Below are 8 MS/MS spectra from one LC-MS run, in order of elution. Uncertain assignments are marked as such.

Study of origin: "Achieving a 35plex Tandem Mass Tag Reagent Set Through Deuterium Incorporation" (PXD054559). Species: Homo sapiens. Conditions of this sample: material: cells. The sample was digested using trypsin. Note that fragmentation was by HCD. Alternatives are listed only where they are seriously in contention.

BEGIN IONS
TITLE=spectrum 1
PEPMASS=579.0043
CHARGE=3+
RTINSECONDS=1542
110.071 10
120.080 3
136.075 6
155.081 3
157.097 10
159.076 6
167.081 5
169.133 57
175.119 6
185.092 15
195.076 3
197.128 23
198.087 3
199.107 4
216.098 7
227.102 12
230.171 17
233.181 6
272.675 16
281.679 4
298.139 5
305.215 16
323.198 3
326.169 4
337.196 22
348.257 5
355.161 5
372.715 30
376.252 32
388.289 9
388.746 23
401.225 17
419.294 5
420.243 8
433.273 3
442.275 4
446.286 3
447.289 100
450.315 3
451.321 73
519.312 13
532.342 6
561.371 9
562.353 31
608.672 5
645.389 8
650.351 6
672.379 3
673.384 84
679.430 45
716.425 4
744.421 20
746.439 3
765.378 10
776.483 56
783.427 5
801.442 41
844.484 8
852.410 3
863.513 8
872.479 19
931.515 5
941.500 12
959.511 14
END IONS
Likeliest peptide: [TMTpro]-AAPEAGASPVEK[TMTpro]
How sure: 99%
Formula: C64[13C]14H129N15[15N]4O24
Protein match: Myristoylated alanine-rich C-kinase substrate (MARCKS, P29966)
Species: Homo sapiens
Observed mass: 1733.991 Da
Specificity: one end was not made by the enzyme
Assigned peaks: 451.32 y1, 679.43 y3, 776.48 y4, 388.75 y4^2, 863.51 y5, 376.25 b1, 447.29 b2, 673.38 b4, 744.42 b5, 801.44 b6, 872.48 b7, 959.51 b8, 562.35 y2-H2O, 281.68 y2-H2O^2, 783.43 b6-H2O, 941.50 b8-H2O, 348.26 a1, 419.29 a2, 645.39 a4, 716.43 a5, 844.48 a7, 931.52 a8, 157.10 internal-SP-CO, 159.08 internal-AS, 167.08 internal-SP-H2O, 169.13 internal-PV-CO, 185.09 internal-SP, 197.13 internal-PV, 198.09 internal-GAS-H2O, 199.11 internal-PE-CO, 216.10 internal-GAS, 227.10 internal-PE, 298.14 internal-APE, 326.17 internal-PVE, 355.16 internal-PEAG, 305.22 cleaved tag

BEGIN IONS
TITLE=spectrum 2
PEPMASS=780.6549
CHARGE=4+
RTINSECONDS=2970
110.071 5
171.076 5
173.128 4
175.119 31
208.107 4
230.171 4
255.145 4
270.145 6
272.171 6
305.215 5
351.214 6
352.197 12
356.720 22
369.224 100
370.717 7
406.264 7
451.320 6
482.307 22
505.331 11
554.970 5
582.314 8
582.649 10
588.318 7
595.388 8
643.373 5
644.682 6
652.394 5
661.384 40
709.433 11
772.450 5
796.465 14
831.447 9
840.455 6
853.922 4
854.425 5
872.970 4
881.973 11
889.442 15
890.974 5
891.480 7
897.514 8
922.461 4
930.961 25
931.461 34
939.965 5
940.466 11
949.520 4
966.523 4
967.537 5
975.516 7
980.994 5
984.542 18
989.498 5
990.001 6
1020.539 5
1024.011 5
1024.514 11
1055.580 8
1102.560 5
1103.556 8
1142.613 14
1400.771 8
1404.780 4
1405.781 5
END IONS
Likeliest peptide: [TMTpro]-TVSS[Phospho]PPTSPRPGSAATVSASTSNIIPPR
How sure: 65%
Next best: [TMTpro]-TVS[Phospho]SPPTSPRPGSAATVSASTSNIIPPR, probability 20%; [TMTpro]-TVSSPPTS[Phospho]PRPGSAATVSASTSNIIPPR, probability 10%
The peaks do not settle the modification site.
Protein match: Signal recognition particle subunit SRP72 (SRP72, O76094)
Species: Homo sapiens
Observed mass: 3118.590 Da
Assigned peaks (top candidate): 175.12 y1, 272.17 y2, 369.22 y3, 482.31 y4, 595.39 y5, 709.43 y6, 796.47 y7, 897.51 y8, 984.54 y9, 1055.58 y10, 1142.61 y11, 406.26 b1, 505.33 b2, 853.92 b14^2, 889.44 b15^2, 939.97 b16^2, 989.50 b17^2, 255.15 y2-NH3, 351.21 y3-H2O, 352.20 y3-NH3, 661.38 b4-H3PO4, 840.46 b15-H3PO4^2, 890.97 b16-H3PO4^2, 930.96 b16-H2O^2, 980.99 b17-NH3^2, 1024.01 b18-H2O^2, 305.22 cleaved tag, 854.43 b14^2+i, 891.48 b16-H3PO4^2+i, 931.46 b16-H2O^2+i, 940.47 b16^2+i, 990.00 b17^2+i, 1024.51 b18-H2O^2+i

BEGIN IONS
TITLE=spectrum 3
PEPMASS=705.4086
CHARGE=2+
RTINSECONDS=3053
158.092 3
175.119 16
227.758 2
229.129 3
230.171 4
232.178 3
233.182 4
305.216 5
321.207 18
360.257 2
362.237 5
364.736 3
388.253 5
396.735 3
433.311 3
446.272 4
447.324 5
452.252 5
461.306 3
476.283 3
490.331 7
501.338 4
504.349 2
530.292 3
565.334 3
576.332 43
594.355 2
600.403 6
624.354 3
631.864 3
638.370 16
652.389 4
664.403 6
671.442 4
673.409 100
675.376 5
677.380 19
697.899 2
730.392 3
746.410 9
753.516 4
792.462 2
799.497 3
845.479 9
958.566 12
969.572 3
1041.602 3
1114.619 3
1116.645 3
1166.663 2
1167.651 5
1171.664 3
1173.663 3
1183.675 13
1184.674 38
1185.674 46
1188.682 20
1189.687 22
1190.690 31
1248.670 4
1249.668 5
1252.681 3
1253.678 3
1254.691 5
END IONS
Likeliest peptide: [TMTpro]-M[Oxidation]LVAGATSIAR
How sure: 90%
Formula: C54[13C]7H109N15[15N]2O18S
Protein match: Vinculin (VCL, P18206)
Species: Homo sapiens
Observed mass: 1408.803 Da
Specificity: one end was not made by the enzyme
Assigned peaks: 175.12 y1, 446.27 y4, 675.38 y7, 746.41 y8, 845.48 y9, 958.57 y10, 452.25 b1, 565.33 b2, 664.40 b3, 792.46 b5, 158.09 y1-NH3, 229.13 y2-NH3, 530.29 y5-NH3, 501.34 b2-CH4SO, 600.40 b3-CH4SO, 671.44 b4-CH4SO, 799.50 b6-CH4SO, 673.41 precursor-CH4SO^2, 305.22 cleaved tag

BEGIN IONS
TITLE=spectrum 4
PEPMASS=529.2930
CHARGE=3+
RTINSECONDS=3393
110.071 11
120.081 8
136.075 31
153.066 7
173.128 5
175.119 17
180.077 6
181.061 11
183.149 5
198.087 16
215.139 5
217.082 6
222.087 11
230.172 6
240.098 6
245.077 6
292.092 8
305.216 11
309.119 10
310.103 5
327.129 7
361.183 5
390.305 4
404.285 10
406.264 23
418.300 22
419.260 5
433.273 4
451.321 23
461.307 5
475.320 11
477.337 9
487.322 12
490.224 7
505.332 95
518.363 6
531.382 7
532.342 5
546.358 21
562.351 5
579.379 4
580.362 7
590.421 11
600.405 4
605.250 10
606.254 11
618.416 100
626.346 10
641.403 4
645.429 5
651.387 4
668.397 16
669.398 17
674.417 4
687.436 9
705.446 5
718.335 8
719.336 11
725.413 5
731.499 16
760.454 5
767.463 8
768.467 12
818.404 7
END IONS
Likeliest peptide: [TMTpro]-VTYVVLDEADR with an M+2 precursor
How sure: 99%
Formula: C64[13C]7H115N15[15N]2O23
Protein match: Probable ATP-dependent RNA helicase DDX46 (DDX46, Q7L014)
Species: Homo sapiens
Observed mass: 1584.857 Da (M+2 peak)
Assigned peaks: 175.12 y1, 361.18 y3, 490.22 y4, 605.25 y5, 718.34 y6, 404.29 b1, 505.33 b2, 668.40 b3, 767.46 b4, 487.32 b2-H2O, 477.34 a2, 136.08 Y immonium, 305.22 cleaved tag, 606.25 y5+i, 669.40 b3+i, 719.34 y6+i, 768.47 b4+i

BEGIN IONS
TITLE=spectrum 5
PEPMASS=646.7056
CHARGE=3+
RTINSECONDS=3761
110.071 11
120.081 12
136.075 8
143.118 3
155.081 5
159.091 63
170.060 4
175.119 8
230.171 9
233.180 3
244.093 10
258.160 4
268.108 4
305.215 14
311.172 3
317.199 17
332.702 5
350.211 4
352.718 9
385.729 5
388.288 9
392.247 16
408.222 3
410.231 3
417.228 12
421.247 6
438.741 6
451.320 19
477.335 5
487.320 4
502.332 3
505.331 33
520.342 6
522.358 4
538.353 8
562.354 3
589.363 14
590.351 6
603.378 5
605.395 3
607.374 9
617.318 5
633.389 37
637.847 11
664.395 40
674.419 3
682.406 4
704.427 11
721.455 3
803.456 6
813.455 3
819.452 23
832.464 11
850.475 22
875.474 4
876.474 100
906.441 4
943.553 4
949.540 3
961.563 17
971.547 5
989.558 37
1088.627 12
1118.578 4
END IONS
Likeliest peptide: [TMTpro]-SIQADGLVWGSS[Dehydrated]K[TMTpro]
How sure: 50%
Next best: [TMTpro]-SIQADGLVWGS[Dehydrated]SK[TMTpro], probability 40%
The peaks do not settle the modification site.
Protein match: Elongation factor 1-beta (EEF1B2, P24534)
Species: Homo sapiens
Observed mass: 1937.095 Da
Assigned peaks (top candidate): 451.32 y1, 520.34 y2, 607.37 y3, 664.40 y4, 332.70 y4^2, 850.48 y5, 949.54 y6, 392.25 b1, 505.33 b2, 633.39 b3, 704.43 b4, 819.45 b5, 876.47 b6, 989.56 b7, 1088.63 b8, 502.33 y2-H2O, 589.36 y3-H2O, 590.35 y3-NH3, 832.46 y5-H2O, 417.23 y5-NH3^2, 487.32 b2-H2O, 971.55 b7-H2O, 477.34 a2, 605.40 a3, 961.56 a7, 244.09 internal-ADG, 159.09 W immonium, 305.22 cleaved tag

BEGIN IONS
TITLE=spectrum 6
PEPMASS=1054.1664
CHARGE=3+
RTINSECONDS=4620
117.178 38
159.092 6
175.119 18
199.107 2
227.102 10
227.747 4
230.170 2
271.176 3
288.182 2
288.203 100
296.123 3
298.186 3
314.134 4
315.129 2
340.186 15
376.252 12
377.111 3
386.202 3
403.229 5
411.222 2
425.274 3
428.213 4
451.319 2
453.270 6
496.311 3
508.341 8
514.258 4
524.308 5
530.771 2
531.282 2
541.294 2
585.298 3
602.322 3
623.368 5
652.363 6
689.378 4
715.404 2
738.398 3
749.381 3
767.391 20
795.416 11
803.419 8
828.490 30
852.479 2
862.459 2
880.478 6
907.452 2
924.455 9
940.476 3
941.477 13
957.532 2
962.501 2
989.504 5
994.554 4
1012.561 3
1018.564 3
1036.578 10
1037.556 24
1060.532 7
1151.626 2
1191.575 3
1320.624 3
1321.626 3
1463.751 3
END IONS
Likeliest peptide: [TMTpro]-APSENWAMEGGM[Oxidation]DPESLLEGDDGK[TMTpro] with an M+1 precursor
How sure: 98%
Formula: C121[13C]14H209N29[15N]4O49S2
Protein match: DNA (cytosine-5)-methyltransferase 1 (DNMT1, P26358)
Species: Homo sapiens
Observed mass: 3159.477 Da (M+1 peak)
Assigned peaks: 451.32 y1, 508.34 y2, 623.37 y3, 738.40 y4, 795.42 y5, 924.46 y6, 1037.56 y7, 1463.75 y11, 376.25 b1, 689.38 b4, 803.42 b5, 989.50 b6, 1060.53 b7, 1191.58 b8, 1320.62 b9, 296.12 internal-PSE-H2O, 314.13 internal-PSE, 377.11 internal-GGM[Oxidation]D, 159.09 W immonium, 1321.63 b9+i

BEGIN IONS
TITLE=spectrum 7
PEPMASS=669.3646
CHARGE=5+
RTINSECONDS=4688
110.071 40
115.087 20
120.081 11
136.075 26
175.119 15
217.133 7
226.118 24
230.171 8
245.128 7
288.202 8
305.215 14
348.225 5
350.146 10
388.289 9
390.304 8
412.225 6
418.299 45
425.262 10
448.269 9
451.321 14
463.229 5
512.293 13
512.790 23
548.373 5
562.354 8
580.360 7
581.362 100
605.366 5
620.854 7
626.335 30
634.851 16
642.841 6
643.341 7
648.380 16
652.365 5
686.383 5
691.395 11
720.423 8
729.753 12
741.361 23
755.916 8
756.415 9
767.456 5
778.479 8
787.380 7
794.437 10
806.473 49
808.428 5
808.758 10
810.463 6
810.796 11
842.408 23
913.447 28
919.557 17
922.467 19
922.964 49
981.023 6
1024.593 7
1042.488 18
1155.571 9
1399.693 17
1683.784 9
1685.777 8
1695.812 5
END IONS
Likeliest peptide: [TMTpro]-IYPQIPDHLK[TMTpro]EPFLEATDNSHLR with an M+1 precursor
How sure: 90%
Formula: C140[13C]14H239N35[15N]4O43
Protein match: Squalene monooxygenase (SQLE, Q14534)
Species: Homo sapiens
Observed mass: 3341.787 Da (M+1 peak)
Assigned peaks: 175.12 y1, 288.20 y2, 425.26 y3, 512.29 y4, 626.34 y5, 741.36 y6, 842.41 y7, 913.45 y8, 1042.49 y9, 1155.57 y10, 1399.69 y12, 981.02 y14^2, 808.43 y18^3, 418.30 b1, 581.36 b2, 806.47 b4, 919.56 b5, 634.85 b8^2, 691.40 b9^2, 605.37 b10^3, 648.38 b11^3, 729.75 b13^3, 810.46 b15^3, 390.30 a1, 778.48 a4, 217.13 internal-PF-CO, 226.12 internal-PQ, 245.13 internal-PF, 350.15 internal-PDH, 463.23 internal-IPDH, 562.35 internal-K[TMTpro]E, 110.07 H immonium, 120.08 F immonium, 136.08 Y immonium, 305.22 cleaved tag, 808.76 y18^3+i, 810.80 b15^3+i

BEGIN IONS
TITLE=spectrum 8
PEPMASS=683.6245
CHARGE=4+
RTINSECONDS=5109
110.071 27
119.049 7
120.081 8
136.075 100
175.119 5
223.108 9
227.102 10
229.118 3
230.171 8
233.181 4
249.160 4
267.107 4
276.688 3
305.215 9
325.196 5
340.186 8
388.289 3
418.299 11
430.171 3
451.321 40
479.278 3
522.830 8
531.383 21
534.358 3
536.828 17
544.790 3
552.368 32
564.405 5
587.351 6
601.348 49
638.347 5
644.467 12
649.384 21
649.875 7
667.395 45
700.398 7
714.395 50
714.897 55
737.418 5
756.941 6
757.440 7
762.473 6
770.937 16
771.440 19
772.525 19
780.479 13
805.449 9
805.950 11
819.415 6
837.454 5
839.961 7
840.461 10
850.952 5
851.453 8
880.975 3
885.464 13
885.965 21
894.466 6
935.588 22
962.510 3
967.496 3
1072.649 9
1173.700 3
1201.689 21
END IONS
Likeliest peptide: [TMTpro]-LLIQYHEPELC[Carbamidomethyl]SYLDTK[TMTpro] with an M+1 precursor
How sure: 99%
Formula: C112[13C]14H198N24[15N]4O36S
Protein match: TBC1 domain family member 23 (TBC1D23, Q9NUY8)
Species: Homo sapiens
Observed mass: 2730.469 Da (M+1 peak)
Assigned peaks: 451.32 y1, 552.37 y2, 276.69 y2^2, 667.40 y3, 780.48 y4, 418.30 b1, 531.38 b2, 644.47 b3, 772.53 b4, 935.59 b5, 1072.65 b6, 536.83 b6^2, 1201.69 b7, 601.35 b7^2, 649.88 b8^2, 714.40 b9^2, 770.94 b10^2, 850.95 b11^2, 894.47 b12^2, 534.36 y2-H2O, 649.38 y3-H2O, 325.20 y3-H2O^2, 762.47 y4-H2O, 885.46 b12-H2O^2, 885.97 b12-NH3^2, 967.50 b13-NH3^2, 1173.70 a7, 227.10 internal-EP, 229.12 internal-LD, 267.11 internal-HE, 340.19 internal-PEL, 430.17 internal-YHE, 110.07 H immonium, 136.08 Y immonium, 305.22 cleaved tag, 714.90 b9^2+i, 771.44 b10^2+i, 851.45 b11^2+i